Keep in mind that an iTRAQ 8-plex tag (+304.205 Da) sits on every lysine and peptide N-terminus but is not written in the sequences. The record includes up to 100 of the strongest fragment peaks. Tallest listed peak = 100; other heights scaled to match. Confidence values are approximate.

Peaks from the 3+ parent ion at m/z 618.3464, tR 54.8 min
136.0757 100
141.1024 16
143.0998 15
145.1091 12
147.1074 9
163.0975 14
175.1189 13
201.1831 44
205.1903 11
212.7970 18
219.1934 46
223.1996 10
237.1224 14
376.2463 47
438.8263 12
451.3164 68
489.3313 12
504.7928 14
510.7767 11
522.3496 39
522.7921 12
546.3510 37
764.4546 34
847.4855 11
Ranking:
* AIGAFTYDSTAK, probability 99%
PTMs: only the fixed ones
Bonds covered: 6 of 11
Order not shown by the fragments: A4-F5, T6-T10
Fragment matches: y1 = 451.3164, y2 = 522.3496, b1 = 376.2463, b2 = 489.3313, b3 = 546.3510, b5 = 764.4546, b6-H2O = 847.4855, Y immonium = 136.0757

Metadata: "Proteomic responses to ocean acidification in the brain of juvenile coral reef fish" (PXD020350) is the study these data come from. Species: Acanthochromis polyacanthus. Sample details: material: whole brain; time: juvenile, 5 weeks old; extract: protein, tryptic peptides, SCX fractionated; mixed channels: control and elevated CO2 (short-term, long-term, inter-generational) for sensitive and tolerant parental phenotypes. The digest was prepared with trypsin. Recorded on Q Exactive HF.